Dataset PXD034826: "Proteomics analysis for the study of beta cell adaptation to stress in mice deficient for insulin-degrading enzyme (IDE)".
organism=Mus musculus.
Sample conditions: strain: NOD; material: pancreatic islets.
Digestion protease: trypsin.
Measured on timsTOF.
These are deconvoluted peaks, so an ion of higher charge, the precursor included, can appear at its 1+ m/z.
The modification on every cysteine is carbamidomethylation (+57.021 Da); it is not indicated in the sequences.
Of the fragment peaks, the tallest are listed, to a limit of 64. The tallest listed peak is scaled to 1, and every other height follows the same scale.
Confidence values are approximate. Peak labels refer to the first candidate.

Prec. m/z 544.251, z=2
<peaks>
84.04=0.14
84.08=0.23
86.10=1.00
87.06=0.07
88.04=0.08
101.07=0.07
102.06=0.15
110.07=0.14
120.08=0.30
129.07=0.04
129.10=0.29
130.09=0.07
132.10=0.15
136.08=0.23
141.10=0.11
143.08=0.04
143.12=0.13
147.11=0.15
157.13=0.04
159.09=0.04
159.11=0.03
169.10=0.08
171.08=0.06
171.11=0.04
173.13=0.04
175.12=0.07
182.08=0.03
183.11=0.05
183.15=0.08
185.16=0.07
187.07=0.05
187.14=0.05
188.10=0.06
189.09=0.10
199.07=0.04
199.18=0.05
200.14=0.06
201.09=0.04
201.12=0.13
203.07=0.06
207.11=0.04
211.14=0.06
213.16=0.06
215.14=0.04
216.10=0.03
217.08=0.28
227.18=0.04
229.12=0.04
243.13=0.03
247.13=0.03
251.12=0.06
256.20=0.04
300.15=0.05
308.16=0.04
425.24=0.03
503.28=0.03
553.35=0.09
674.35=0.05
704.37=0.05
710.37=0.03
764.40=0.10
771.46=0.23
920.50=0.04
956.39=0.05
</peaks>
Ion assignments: -
Best hit: no confident match
Observed mass: 1086.487 Da